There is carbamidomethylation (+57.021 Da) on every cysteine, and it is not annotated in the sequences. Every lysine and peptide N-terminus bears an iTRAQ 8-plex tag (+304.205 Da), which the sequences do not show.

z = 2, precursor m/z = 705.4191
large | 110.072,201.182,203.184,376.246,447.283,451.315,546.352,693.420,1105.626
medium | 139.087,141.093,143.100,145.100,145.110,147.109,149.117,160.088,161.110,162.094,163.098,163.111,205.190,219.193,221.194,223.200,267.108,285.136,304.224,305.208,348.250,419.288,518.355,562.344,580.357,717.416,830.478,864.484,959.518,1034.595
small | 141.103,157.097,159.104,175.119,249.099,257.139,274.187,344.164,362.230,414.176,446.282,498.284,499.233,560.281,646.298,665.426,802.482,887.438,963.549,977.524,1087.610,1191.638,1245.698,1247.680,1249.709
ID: AAVFHEK (99%)
Monoisotopic mass: 1408.8288 Da; Error: -3.7 ppm; Intensity explained: 50%; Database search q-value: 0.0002; Protein match: Collagen alpha-2(VI) chain (COL6A2, P12110); Position in protein: 994-1000; Precursor neutral mass: 1408.824 Da; Residues whose order the peaks leave open: none
Peak identities:
y1: 451.315
y2: 580.357
y3: 717.416
y4: 864.484
y5: 963.549
y6: 1034.595
b1: 376.246
b2: 447.283
b3: 546.352
b4: 693.420
b5: 830.478
b6: 959.518
y2-H2O: 562.344
a1: 348.250
a2: 419.288
a3: 518.355
a4: 665.426
a5: 802.482
internal-HE: 267.108
internal-FHE: 414.176
immonium H: 110.072
cleaved tag: 305.208

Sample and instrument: Biological source: Homo sapiens. Sample conditions: material: uterosacral ligament connective tissue. The sample was digested using trypsin. Data acquired on Q Exactive.